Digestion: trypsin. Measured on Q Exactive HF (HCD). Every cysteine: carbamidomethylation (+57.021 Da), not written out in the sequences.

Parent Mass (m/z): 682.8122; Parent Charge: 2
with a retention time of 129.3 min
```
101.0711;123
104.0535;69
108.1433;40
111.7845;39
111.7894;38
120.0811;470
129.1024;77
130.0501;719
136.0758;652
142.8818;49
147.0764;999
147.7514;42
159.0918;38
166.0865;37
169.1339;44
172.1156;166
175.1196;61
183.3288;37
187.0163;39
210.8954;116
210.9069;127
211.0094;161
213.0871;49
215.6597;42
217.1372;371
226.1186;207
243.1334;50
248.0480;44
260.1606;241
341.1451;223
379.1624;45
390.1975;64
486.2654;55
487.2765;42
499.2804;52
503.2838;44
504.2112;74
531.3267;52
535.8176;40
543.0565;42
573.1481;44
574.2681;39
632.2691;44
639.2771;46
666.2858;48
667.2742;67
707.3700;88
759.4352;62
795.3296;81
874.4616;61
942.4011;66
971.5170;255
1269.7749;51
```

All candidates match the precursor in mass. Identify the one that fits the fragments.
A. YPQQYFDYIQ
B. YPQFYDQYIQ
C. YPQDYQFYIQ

Answer: C
Matched b and y ions by option: 3 for A, 3 for B and 6 for C.

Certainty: 0.99
Peak annotations:
  147.0764 y1
  260.1606 y2
  504.2112 b4
  667.2742 b5
  795.3296 b6
  942.4011 b7
  130.0501 y1-NH3
  243.1334 y2-NH3
  639.2771 a5
  226.1186 int. PQ
  341.1451 int. PQD
  632.2691 int. PQDYQ
  101.0711 imm. Q
  120.0811 imm. F
  136.0758 imm. Y